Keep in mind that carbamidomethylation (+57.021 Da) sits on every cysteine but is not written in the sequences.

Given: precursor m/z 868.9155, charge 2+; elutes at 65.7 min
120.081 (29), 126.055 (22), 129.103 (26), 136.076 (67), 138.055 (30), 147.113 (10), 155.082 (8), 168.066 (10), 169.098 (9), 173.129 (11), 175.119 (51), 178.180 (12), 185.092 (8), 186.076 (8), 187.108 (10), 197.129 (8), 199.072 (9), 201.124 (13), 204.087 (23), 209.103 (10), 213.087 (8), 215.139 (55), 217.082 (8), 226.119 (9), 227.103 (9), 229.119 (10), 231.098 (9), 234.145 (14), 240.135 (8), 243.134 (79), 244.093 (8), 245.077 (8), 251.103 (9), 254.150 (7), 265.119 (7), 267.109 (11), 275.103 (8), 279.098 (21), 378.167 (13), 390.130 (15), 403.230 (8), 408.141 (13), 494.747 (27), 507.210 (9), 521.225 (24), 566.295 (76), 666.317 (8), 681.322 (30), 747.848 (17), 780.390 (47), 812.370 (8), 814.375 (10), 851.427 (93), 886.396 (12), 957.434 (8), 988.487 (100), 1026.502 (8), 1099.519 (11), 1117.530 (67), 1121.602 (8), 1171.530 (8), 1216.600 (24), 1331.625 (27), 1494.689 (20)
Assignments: 175.12 is y1 +R, 403.23 is y3 +VE, 566.30 is y4 +Y, 681.32 is y5 +D, 780.39 is y6 +V, 851.43 is y7 +A, 988.49 is y8 +H, 494.75 is y8^2, 1117.53 is y9 +E, 1216.60 is y10 +V, 1331.63 is y11 +N[Deamidated], 666.32 is y11^2, 1494.69 is y12 +Y, 747.85 is y12^2, 812.37 is y13^2 +E, 243.13 is b2 +IE, 521.23 is b4 +YN[Deamidated], 886.40 is b7 +VEH, 957.43 is b8 +A, 1171.53 is b10 +VD, 1099.52 is y9-H2O, 215.14 is a2, 201.12 is int VE-CO, 209.10 is int HA, 229.12 is int VE, 251.10 is int YN[Deamidated]-CO, 267.11 is int EH, 279.10 is int YN[Deamidated], 378.17 is int YN[Deamidated]V, 390.13 is int EYN[Deamidated]-H2O, 408.14 is int EYN[Deamidated], 507.21 is int EYN[Deamidated]V, 136.08 is immonium Y
Best hit: IEYN[Deamidated]VEHAVDYVER (confidence 0.99)
PTMs: deamidation on N4 | Elemental formula: C77H113N19O27 | Theoretical neutral mass: 1735.8053 Da | Error: +6.4 ppm | Share of listed intensity explained: 73% | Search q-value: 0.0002

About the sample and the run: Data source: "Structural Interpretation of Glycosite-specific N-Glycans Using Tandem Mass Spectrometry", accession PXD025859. Proteins were subjected to digestion with trypsin. Instrument: Orbitrap Fusion Lumos, HCD.